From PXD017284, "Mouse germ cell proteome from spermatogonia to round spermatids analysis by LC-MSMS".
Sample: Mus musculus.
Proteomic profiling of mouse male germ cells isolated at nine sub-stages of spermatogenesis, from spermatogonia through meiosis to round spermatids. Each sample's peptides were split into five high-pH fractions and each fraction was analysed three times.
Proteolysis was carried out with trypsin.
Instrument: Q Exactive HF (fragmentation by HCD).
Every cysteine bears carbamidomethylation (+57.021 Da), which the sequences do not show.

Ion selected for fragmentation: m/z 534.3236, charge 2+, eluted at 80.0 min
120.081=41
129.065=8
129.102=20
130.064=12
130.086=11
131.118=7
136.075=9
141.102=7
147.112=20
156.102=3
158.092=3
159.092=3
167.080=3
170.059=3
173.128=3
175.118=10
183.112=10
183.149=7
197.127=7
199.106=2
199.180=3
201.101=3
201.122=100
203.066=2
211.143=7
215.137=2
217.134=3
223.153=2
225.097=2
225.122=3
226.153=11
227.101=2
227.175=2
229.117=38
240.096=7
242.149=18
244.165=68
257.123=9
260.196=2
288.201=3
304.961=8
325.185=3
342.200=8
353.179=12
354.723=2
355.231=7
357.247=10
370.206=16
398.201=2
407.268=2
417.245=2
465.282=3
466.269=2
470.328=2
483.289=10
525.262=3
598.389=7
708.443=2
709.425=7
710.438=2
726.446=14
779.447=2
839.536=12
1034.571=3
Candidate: DLLQQLLPK
How sure: 99%
Competing matches: none
Modified residues: none
Bonds covered: 7 of 8
Source protein: General transcription factor IIH subunit 1 (Gtf2h1, Q9DBA9)
Measured neutral mass: 1066.633 Da
Order not fixed by the main ion series: D1-L2
Fragment annotation:
mz,ion
147.112,y1
244.165,y2
357.247,y3
470.328,y4
598.389,y5
726.446,y6
839.536,y7
229.117,b2
342.200,b3
129.102,y1-H2O
130.086,y1-NH3
226.153,y2-H2O
709.425,y6-NH3
201.122,a2
183.149,internal LP-CO
199.180,internal LL-CO
211.143,internal LP
227.175,internal LL
242.149,internal LQ
257.123,internal QQ
355.231,internal LLQ
370.206,internal LQQ
483.289,internal LLQQ